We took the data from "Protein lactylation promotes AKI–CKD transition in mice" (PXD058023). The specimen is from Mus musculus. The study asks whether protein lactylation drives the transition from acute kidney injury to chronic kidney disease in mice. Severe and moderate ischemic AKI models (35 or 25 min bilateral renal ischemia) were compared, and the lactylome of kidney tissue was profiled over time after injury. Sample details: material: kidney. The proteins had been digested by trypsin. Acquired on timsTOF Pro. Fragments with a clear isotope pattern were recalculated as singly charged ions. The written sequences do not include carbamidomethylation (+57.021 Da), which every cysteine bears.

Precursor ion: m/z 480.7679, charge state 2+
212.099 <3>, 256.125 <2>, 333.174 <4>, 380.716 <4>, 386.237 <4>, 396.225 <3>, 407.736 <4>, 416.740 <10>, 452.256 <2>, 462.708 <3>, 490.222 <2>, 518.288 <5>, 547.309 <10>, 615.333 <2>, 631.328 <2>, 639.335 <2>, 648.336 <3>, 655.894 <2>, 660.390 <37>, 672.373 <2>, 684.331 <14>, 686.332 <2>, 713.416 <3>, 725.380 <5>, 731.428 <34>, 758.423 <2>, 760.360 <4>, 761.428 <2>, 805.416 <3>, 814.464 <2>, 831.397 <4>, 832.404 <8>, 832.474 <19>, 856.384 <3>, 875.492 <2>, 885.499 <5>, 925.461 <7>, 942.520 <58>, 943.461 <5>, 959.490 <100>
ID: GATAIK[+86.0368]DAK (confidence 90%)
PTMs: hydroxyisobutyrylation on K6 | Chemical formula: C41H73N11O15 | Calculated mass: 959.5288 Da | Matched intensity: 36% | Bond coverage: 6 of 8 | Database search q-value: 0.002 | Protein: Phosphoglycerate mutase 2 (Pgam2, O70250) | Protein positions: 41-49 | Organism: Mus musculus | Order not shown by the fragments: D7-K9
Peaks accounted for: 333.174: y3, 547.309: y4, 660.390: y5, 731.428: y6, 832.474: y7, 416.740: y7²⁺, 452.256: y8²⁺, 713.416: y6-H2O, 814.464: y7-H2O, 407.736: y7-H2O²⁺, 885.499: y8-H2O, 212.099: b3-H2O, 396.225: b5-H2O, 725.380: b7-H2O